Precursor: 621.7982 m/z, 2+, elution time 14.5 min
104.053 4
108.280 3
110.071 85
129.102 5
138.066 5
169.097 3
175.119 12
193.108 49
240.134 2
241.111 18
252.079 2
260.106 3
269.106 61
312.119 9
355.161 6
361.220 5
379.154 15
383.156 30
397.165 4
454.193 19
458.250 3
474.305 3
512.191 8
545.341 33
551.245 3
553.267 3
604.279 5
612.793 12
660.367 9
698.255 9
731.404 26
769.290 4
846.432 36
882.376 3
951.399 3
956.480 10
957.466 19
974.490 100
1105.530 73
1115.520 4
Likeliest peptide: HMQDADALSVR
Posterior probability: 99%
Not ruled out: n/a
Modified residues: none; Theoretical neutral mass: 1241.5823 Da; Matched intensity: 79%; Bond coverage: 9 of 10
Labelled peaks: 974.490 is y9; 110.071 is Imm-H; 1105.530 is y10; 269.106 is b2; 846.432 is y8; 545.341 is y5; 731.404 is y7; 957.466 is y9-NH3; 241.111 is a2; 379.154 is b3-H2O; 612.793 is precursor-H2O 2+; 175.119 is y1; 956.480 is y9-H2O; 698.255 is b6; 660.367 is y6; 512.191 is b4; 361.220 is y3; 397.165 is b3; 104.053 is Imm-M; 769.290 is b7; 474.305 is y4; 882.376 is b8; 951.399 is b9-H2O; 553.267 is y10 2+; 260.106 is int MQ

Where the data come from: Derived from Akkermansia muciniphila ATCC BAA-835. Recorded for this sample: strain: MucT (ATCC BAA-835); material: cells; medium: basal medium; treatment: vehicle control; time: 21 h. Digest: trypsin. Which instrument and fragmentation? Orbitrap Exploris 480 and HCD.